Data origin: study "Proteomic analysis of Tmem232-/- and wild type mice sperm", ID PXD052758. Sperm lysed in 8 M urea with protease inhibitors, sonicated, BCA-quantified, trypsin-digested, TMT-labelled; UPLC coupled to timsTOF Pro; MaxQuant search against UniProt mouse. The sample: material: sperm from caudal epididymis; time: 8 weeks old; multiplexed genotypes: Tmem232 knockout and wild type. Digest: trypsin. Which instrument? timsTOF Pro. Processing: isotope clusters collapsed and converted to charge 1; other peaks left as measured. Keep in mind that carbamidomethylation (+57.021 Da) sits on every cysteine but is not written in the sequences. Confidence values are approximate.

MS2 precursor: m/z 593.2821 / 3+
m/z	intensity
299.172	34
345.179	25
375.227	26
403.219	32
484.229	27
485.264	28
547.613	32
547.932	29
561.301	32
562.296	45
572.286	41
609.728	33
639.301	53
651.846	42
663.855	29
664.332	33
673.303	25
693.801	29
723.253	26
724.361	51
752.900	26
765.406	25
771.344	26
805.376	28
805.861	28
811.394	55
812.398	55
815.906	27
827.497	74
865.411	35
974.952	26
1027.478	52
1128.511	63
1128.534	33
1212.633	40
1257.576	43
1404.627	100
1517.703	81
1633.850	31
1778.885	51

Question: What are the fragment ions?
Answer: [(561.301, "y4"), (724.361, "y5 +Y"), (811.394, "y6 +S"), (1027.478, "y8 +DT"), (1128.511, "y9 +T"), (1404.627, "y11 +EF"), (1517.703, "y12 +L"), (815.906, "y13^2 +L"), (1257.576, "y10-H2O"), (693.801, "y11-H2O^2"), (812.398, "y6 M+1")]

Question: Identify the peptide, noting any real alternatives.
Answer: M[+15.9949]LLEFTDTSYEEKR (99%)

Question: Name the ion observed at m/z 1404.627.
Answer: m/z 1404.627 corresponds to y11, i.e. the last 11 residues (EFTDTSYEEKR), charge 1+.

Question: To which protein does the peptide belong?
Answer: Glutathione S-transferase Mu 5 (Gstm5, P48774), residues 22 to 35.

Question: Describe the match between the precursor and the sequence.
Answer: From the calculated m/z, 593.2819, an error of +0.3 ppm follows.

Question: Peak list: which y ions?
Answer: y4, y5, y6, y8, y9, y11, y12 and y13.